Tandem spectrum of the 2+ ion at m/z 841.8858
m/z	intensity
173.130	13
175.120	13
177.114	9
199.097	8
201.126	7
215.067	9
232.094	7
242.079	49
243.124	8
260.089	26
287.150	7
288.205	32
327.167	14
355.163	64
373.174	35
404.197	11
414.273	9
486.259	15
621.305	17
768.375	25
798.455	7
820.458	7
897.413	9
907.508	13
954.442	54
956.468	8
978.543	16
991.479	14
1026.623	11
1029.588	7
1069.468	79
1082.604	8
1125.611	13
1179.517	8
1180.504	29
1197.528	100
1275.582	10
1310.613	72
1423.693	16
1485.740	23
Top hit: [+57.0215]-DSLLQDGEFSMDLR - fair, 70%
Peak identities: {"173.130": "SL-CO internal", "175.120": "y(1)+", "201.126": "SL internal", "232.094": "a(2)+", "242.079": "b(2)-H2O+", "260.089": "b(2)+", "288.205": "y(2)+", "355.163": "b(3)-H2O+", "373.174": "b(3)+", "486.259": "b(4)+", "621.305": "y(5)+", "768.375": "y(6)+", "897.413": "y(7)+", "954.442": "y(8)+", "1069.468": "y(9)+", "1179.517": "y(10)-H2O+", "1180.504": "y(10)-NH3+", "1197.528": "y(10)+", "1310.613": "y(11)+", "1423.693": "y(12)+"}

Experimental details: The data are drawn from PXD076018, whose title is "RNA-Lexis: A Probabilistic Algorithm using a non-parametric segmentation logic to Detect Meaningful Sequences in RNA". The sample is from Homo sapiens. Proteins were subjected to digestion with trypsin. Instrument of acquisition: Orbitrap Exploris 480. Fragments with a clear isotope pattern were recalculated as singly charged ions.